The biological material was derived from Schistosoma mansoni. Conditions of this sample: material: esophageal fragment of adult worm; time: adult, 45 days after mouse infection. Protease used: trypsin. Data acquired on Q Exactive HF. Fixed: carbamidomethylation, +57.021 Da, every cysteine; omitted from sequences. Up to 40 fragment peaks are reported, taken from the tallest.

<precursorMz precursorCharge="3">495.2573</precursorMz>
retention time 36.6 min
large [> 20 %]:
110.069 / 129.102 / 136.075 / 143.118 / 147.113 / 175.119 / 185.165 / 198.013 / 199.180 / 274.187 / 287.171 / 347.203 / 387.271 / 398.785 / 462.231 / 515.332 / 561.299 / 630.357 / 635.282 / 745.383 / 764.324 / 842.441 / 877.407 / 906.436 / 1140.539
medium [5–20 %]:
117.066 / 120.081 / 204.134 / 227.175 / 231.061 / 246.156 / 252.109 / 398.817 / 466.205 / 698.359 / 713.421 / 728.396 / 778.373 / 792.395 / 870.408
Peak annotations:
147.113 y1
204.134 y2
792.395 y7
906.436 y8
227.175 b2
129.102 y1-18
287.171 y3-64
728.396 y7-64
842.441 y8-64
199.180 a2
466.205 internal-DVHN
Proposed sequence: ILDVHNVDVQM(ox)GK
Match confidence: 90%
Elemental formula: C63H106N18O21S; Theoretical neutral mass: 1482.7501 Da; Precursor error: +0.0 ppm; Backbone bonds with an ion: 5 of 12; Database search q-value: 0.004; Protein: Mitochondrial import inner membrane translocase subunit TIM44 (A0A3Q0KQU6); Position in protein: 334-346; Measured neutral mass: 1482.750 Da; Order not fixed by the main ion series: D3-H5, V7-M11